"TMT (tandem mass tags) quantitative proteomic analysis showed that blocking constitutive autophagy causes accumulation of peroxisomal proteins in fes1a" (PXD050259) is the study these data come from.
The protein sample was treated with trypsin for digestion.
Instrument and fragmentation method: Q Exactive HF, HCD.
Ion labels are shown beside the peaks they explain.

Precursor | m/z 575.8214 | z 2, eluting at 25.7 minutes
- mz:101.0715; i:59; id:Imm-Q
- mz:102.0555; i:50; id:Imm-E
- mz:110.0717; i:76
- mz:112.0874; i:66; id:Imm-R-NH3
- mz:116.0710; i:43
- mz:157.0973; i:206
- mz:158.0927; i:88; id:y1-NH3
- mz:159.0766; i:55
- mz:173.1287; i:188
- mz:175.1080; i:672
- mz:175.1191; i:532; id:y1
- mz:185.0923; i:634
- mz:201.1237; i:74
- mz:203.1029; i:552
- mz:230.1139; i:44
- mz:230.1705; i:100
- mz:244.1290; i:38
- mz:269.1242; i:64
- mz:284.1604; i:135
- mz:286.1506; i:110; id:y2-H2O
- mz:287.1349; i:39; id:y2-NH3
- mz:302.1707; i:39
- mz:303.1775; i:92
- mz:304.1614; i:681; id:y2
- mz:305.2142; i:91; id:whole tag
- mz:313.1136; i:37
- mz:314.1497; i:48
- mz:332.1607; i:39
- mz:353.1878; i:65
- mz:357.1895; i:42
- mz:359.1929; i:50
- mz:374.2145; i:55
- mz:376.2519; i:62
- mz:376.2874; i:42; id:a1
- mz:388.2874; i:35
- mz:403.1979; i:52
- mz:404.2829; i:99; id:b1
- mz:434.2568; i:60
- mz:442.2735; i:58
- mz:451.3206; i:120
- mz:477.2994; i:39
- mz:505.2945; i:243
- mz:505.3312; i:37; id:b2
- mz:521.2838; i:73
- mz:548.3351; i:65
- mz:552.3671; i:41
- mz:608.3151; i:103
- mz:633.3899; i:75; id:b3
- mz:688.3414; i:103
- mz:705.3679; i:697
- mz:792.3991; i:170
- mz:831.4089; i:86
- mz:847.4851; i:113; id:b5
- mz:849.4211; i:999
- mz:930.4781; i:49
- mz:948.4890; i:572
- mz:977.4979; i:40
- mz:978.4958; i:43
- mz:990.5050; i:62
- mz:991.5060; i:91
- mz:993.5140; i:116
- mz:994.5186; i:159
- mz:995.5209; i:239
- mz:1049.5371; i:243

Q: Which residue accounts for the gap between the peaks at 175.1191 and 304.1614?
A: With a residue mass of 129.0426, glutamate (E) matches the gap of 129.0423.

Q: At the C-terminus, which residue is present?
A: R, arginine.

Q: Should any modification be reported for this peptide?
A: Yes, the peptide bears a TMTpro tag on the N-terminus.

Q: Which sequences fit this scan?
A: [TMTpro]-VTQVDER, high

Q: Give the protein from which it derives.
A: Villin-2 (VLN2, O81644), residues 295 to 301; number of other genes with the same peptide: 3.

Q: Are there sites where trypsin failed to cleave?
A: No missed cleavages.

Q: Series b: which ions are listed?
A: b1, b2, b3 and b5.